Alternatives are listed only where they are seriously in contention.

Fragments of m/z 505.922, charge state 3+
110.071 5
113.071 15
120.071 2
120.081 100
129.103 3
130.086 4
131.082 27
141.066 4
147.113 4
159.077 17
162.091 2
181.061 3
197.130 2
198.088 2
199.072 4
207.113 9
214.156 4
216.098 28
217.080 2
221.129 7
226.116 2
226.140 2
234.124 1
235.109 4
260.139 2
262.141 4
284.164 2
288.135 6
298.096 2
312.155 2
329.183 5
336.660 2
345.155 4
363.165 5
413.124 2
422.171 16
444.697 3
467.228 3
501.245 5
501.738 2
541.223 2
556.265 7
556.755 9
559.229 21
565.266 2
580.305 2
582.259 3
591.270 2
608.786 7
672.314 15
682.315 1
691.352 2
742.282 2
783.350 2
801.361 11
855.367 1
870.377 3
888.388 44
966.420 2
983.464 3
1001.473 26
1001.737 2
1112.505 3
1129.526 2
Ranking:
#1 PAFAKLSELHC[Carbamidomethyl]DK	good, 90%
Modifications: carbamidomethylation on C11
Chemical formula: C67H106N18O20S
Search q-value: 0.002
Source protein: Hemoglobin subunit epsilon (HBE1, P02100)
Neutral mass: 1514.744 Da
Residues the ladder does not order: P1-K5
Fragment annotation: 110.071: imm. H; 120.081: imm. F; 129.103: y1-H2O; 130.086: y1-NH3; 147.113: y1; 262.141: y2; 298.096: HC[Carbamidomethyl] internal; 336.660: y5^2; 413.124: HC[Carbamidomethyl]D internal; 422.171: y3; 444.697: y7^2; 467.228: SELH internal; 501.245: y8^2; 541.223: y4-H2O; 559.229: y4; 672.314: y5; 783.350: y6-H2O; 801.361: y6; 870.377: y7-H2O; 888.388: y7; 983.464: y8-H2O; 1001.473: y8

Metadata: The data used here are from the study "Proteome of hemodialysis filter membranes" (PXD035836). Sampled organism(s): Homo sapiens. Conditions of this sample: material: hemodialysis membrane eluate; clinical group: end stage renal disease; treatment: hemodialysis; extract: chaotropic buffer elution; time: day 5; method: Orbitrap Exploris 480 with FAIMS. The peptides come from proteins digested with trypsin. Acquired with HCD fragmentation.